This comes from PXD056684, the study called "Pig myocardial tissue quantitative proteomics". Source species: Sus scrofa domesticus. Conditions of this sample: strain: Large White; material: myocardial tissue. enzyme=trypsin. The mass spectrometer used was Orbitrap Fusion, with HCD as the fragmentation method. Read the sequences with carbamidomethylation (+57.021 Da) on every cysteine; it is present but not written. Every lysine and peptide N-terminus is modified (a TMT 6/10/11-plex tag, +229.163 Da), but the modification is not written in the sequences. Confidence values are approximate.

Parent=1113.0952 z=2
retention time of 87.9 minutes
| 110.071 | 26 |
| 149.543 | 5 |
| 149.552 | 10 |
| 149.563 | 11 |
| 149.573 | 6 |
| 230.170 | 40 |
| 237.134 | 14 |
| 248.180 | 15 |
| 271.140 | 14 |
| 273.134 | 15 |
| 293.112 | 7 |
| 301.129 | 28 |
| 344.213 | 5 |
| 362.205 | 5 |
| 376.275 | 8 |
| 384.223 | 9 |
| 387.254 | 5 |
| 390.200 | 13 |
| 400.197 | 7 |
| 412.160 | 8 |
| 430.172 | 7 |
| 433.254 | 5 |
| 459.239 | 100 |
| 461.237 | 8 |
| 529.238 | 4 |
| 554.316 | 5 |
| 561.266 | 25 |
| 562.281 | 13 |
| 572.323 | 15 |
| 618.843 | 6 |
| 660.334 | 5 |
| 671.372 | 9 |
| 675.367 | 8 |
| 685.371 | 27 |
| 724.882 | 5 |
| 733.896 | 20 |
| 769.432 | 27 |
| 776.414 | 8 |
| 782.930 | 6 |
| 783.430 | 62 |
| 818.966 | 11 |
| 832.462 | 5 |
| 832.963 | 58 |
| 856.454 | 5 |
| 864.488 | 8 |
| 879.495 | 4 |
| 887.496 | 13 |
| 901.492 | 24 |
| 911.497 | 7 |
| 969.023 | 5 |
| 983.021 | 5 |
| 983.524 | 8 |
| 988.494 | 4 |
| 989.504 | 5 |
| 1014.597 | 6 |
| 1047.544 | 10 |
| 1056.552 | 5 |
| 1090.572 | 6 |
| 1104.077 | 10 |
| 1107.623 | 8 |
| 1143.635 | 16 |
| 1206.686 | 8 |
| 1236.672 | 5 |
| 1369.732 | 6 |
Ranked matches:
  GGDPTKEPEPVVHYEI, 0.99
Mods: only the fixed ones; Precursor mass error: -1.0 ppm; Backbone bonds with an ion: 11 of 15; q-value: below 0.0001; Precursor neutral mass: 2224.176 Da; Order taken from the database: G1-G2, P4-K6, P8-E9
Fragment ions:
| 110.071 | 26 | (imm H)
| 149.543 | 5 | (?)
| 149.552 | 10 | (?)
| 149.563 | 11 | (?)
| 149.573 | 6 | (?)
| 230.170 | 40 | (whole tag)
| 237.134 | 14 | (internal VH)
| 248.180 | 15 | (?)
| 271.140 | 14 | (?)
| 273.134 | 15 | (internal HY-CO)
| 293.112 | 7 | (internal YE)
| 301.129 | 28 | (internal HY)
| 344.213 | 5 | (b2)
| 362.205 | 5 | (?)
| 376.275 | 8 | (?)
| 384.223 | 9 | (?)
| 387.254 | 5 | (?)
| 390.200 | 13 | (?)
| 400.197 | 7 | (internal VHY)
| 412.160 | 8 | (internal HYE-H2O)
| 430.172 | 7 | (internal HYE)
| 433.254 | 5 | (internal PVVH)
| 459.239 | 100 | (b3)
| 461.237 | 8 | (?)
| 529.238 | 4 | (internal VHYE)
| 554.316 | 5 | (?)
| 561.266 | 25 | (y4)
| 562.281 | 13 | (?)
| 572.323 | 15 | (?)
| 618.843 | 6 | (?)
| 660.334 | 5 | (y5)
| 671.372 | 9 | (?)
| 675.367 | 8 | (?)
| 685.371 | 27 | (b9++)
| 724.882 | 5 | (?)
| 733.896 | 20 | (b10++)
| 769.432 | 27 | (?)
| 776.414 | 8 | (y11-NH3++)
| 782.930 | 6 | (?)
| 783.430 | 62 | (b11++)
| 818.966 | 11 | (?)
| 832.462 | 5 | (?)
| 832.963 | 58 | (b12++)
| 856.454 | 5 | (y7)
| 864.488 | 8 | (?)
| 879.495 | 4 | (?)
| 887.496 | 13 | (?)
| 901.492 | 24 | (b13++)
| 911.497 | 7 | (internal PTKEPE)
| 969.023 | 5 | (?)
| 983.021 | 5 | (b14++)
| 983.524 | 8 | (b14++ isotope)
| 988.494 | 4 | (?)
| 989.504 | 5 | (?)
| 1014.597 | 6 | (b6)
| 1047.544 | 10 | (b15++)
| 1056.552 | 5 | (?)
| 1090.572 | 6 | (?)
| 1104.077 | 10 | (?)
| 1107.623 | 8 | (?)
| 1143.635 | 16 | (b7)
| 1206.686 | 8 | (?)
| 1236.672 | 5 | (?)
| 1369.732 | 6 | (b9)